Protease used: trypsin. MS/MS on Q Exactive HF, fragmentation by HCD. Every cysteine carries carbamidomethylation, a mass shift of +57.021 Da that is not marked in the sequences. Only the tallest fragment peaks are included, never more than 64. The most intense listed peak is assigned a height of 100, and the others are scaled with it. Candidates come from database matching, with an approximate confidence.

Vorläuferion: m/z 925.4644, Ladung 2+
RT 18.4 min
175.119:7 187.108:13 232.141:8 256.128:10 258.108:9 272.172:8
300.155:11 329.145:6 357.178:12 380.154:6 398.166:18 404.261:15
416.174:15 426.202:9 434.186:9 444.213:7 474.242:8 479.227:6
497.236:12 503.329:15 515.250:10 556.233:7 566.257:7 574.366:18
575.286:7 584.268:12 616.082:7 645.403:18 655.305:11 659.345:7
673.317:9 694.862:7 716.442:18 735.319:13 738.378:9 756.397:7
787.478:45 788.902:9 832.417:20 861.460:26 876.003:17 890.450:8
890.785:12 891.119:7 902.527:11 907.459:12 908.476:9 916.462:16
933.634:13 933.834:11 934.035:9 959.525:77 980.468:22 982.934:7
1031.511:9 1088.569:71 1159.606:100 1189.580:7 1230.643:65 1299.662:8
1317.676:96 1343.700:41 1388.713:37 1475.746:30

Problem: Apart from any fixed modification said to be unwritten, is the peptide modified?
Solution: No, there is none to report.

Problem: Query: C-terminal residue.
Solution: Lysine (K).

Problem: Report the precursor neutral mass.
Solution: Taking the proton mass 1.00728 off the m/z and then multiplying by 2 gives 1848.914 Da.

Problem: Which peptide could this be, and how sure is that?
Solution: VSSTSASAAEGDAAAAVTRK - very strong, 99%

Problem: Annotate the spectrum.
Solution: 404.261 = y3, 503.329 = y4, 574.366 = y5, 645.403 = y6, 716.442 = y7, 787.478 = y8, 959.525 = y10, 1088.569 = y11, 1159.606 = y12, 1230.643 = y13, 1317.676 = y14, 659.345 = y14(2+), 1388.713 = y15, 694.862 = y15(2+), 1475.746 = y16, 738.378 = y16(2+), 788.902 = y17(2+), 832.417 = y18(2+), 187.108 = b2, 1299.662 = y14-H2O, 256.128 = b3-H2O, 357.178 = b4-H2O, 444.213 = b5-H2O, 515.250 = b6-H2O, 673.317 = b8-H2O, 916.462 = prec-H2O(2+), 258.108 = internal-AEG, 329.145 = internal-AAEG

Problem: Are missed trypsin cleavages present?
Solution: Total missed: 1 (after R19).

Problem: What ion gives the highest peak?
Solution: Peak m/z 1159.606 -> y12: the last 12 residues (AEGDAAAAVTRK), charge 1+.

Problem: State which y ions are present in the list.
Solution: y3, y4, y5, y6, y7, y8, y10, y11, y12, y13, y14, y15, y16, y17 and y18.